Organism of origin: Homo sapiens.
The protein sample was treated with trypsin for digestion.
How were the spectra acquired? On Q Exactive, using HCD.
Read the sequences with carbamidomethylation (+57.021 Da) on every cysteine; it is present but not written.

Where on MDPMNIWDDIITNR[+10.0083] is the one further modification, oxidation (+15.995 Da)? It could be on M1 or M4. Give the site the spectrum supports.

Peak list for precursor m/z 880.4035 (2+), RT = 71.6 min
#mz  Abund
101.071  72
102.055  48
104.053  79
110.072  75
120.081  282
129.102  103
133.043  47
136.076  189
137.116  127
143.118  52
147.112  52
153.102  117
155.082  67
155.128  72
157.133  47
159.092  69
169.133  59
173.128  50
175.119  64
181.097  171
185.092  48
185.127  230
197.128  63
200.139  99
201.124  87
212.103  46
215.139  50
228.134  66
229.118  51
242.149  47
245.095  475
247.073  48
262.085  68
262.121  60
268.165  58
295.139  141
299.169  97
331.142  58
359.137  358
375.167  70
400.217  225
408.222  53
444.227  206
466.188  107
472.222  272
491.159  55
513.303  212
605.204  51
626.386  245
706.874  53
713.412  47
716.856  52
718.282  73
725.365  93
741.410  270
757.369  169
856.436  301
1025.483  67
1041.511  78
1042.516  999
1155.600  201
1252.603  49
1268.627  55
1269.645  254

The site that agrees with b2 at 247.073 and y12^2 at 757.369 is M4 and not M1. The site is M4: MDPM[+15.9949]NIWDDIITNR[+10.0083].

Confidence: 98%
Peak labels:
104.053,M immonium
159.092,W immonium
185.127,y1
197.128,int. IT-H2O
200.139,int. NI-CO
201.124,int. DI-CO
215.139,int. IT
228.134,int. NI
229.118,int. DI
245.095,int. PM[+15.9949]
247.073,b2
262.085,int. M[+15.9949]N
299.169,y2
359.137,int. PM[+15.9949]N
375.167,int. M[+15.9949]NI
400.217,y3
472.222,int. PM[+15.9949]NI
491.159,b4
513.303,y4
605.204,b5
626.386,y5
718.282,b6
725.365,y12-CH4SO^2
741.410,y6
757.369,y12^2
856.436,y7
1025.483,y8-NH3
1042.516,y8
1155.600,y9
1269.645,y10